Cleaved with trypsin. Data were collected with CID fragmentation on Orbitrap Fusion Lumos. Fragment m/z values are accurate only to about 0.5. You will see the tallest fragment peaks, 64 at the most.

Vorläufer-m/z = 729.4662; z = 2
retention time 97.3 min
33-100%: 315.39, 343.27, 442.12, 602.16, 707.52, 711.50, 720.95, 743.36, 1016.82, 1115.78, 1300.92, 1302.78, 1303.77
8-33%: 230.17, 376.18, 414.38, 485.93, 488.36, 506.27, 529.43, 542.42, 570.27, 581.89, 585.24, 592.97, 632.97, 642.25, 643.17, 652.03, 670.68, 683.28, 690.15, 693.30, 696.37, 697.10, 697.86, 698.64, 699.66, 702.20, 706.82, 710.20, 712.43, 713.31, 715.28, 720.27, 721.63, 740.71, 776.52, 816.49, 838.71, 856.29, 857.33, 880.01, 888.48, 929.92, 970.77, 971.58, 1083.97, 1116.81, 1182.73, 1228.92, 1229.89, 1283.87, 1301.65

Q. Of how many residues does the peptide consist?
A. 11 residues long.

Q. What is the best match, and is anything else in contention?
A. [TMT6plex]-LVSLTLNLVTR, probability 99%

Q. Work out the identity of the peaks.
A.
y4+	488.36
y5+	602.16
y7+	816.49
y9+	1016.82
y10+	1115.78
b1+	343.27
b2+	442.12
b3+	529.43
b4+	642.25
b5+	743.36
b7+	970.77
b9+	1182.73
b10+	1283.87
b6-H2O+	838.71
a1+	315.39
a2+	414.38
parent-H2O++	720.95
b7+ M+1	971.58
y10+ M+1	1116.81

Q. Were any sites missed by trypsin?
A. No missed sites.

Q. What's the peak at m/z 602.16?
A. At m/z 602.16 the ion is y5+, which denotes the last 5 residues (NLVTR), charge 1+.

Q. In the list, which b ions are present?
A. b1, b2, b3, b4, b5, b7, b9 and b10.